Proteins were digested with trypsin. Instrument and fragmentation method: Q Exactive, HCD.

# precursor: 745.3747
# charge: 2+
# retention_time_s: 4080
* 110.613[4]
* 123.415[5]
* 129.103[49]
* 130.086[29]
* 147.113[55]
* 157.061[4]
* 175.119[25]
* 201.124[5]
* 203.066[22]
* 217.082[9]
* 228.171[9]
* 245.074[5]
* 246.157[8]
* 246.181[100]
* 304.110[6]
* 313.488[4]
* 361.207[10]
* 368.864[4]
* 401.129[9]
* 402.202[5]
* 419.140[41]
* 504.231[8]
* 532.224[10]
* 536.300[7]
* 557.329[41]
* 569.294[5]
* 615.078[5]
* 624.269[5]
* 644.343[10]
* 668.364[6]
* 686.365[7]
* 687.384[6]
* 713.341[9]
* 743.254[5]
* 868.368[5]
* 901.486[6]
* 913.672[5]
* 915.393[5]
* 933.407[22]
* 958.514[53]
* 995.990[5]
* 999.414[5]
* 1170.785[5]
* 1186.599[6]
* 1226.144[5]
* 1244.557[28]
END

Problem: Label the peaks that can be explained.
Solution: {"y2": 246.181, "y1": 147.113, "y9": 958.514, "y1-H2O": 129.103, "b4": 419.140, "y5": 557.329, "y1-NH3": 130.086, "b12": 1244.557, "b2": 203.066, "b9": 933.407, "y3": 361.207, "y12²⁺": 644.343, "b5": 532.224, "y2-H2O": 228.171, "int(DT)": 217.082, "b4-H2O": 401.129, "a5": 504.231, "y6": 686.365, "y10²⁺": 536.300, "b3": 304.110, "y8": 901.486, "y6-H2O": 668.364, "b9-H2O": 915.393}

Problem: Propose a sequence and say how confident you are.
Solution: SDTDLGSKEPVDVK
Estimated confidence: secure, 99%